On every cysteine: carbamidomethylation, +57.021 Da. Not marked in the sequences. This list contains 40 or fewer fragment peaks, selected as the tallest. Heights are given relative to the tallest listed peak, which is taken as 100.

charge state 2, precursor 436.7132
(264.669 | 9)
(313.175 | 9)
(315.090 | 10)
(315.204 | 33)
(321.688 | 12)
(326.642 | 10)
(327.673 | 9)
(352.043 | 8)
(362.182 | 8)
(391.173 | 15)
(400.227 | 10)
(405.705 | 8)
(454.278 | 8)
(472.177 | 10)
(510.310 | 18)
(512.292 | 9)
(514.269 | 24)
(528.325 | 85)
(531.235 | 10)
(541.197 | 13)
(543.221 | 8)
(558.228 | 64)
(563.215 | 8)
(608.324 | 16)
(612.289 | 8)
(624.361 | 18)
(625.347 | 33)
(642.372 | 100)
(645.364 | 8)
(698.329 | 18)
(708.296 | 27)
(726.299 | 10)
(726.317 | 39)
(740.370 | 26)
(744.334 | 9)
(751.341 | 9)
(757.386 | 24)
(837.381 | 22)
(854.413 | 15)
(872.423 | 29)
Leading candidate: DDNGRPAK (prob. 99%)
Modifications: none
Formula: C34H57N13O14
Mass error: -3.4 ppm
Organism: Caulobacter vibrioides
Neutral mass: 871.412 Da
Residues whose order the peaks leave open: G4-R5, P6-A7
Annotated peaks:
* 264.669 = y5^2
* 313.175 = y6-NH3^2
* 315.204 = y3
* 321.688 = y6^2
* 454.278 = y4-NH3
* 528.325 = y5
* 541.197 = b5-NH3
* 558.228 = b5
* 625.347 = y6-NH3
* 642.372 = y6
* 708.296 = b7-H2O
* 726.317 = b7
* 740.370 = y7-NH3
* 757.386 = y7
* 872.423 = precursor

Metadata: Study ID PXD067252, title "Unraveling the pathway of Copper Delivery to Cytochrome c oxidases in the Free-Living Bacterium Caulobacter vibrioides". Species of origin: Caulobacter vibrioides NA1000. The sample: strain: NA1000; material: whole cells. Digestion enzyme: trypsin. Tandem mass spectra were obtained on timsTOF Pro.